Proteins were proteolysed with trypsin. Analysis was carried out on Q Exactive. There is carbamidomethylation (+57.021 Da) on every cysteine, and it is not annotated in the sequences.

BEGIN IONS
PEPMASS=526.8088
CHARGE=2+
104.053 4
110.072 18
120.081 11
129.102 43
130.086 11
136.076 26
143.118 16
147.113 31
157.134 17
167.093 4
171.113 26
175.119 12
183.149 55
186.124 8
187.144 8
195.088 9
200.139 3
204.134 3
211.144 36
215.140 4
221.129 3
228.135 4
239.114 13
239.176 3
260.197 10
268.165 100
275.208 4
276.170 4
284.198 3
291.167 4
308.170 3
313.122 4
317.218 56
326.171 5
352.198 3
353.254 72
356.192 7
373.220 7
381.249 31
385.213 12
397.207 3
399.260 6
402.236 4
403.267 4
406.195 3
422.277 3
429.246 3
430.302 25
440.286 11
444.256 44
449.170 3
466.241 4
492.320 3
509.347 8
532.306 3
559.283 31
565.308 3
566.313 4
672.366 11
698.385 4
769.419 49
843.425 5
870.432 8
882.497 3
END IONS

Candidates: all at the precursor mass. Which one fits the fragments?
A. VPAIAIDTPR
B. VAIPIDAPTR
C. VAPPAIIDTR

Choose B, VAIPIDAPTR. b and y ions matched in the spectrum: 5 for A, 12 for B and 5 for C.

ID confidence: near certain
Fragment matches: y1 = 175.119, y2 = 276.170, y3 = 373.220, y4 = 444.256, y5 = 559.283, y6 = 672.366, y7 = 769.419, y7++ = 385.213, y8 = 882.497, b2 = 171.113, b3 = 284.198, b4 = 381.249, y3-NH3 = 356.192, a2 = 143.118, a4 = 353.254, int PID = 326.171, int PIDA = 397.207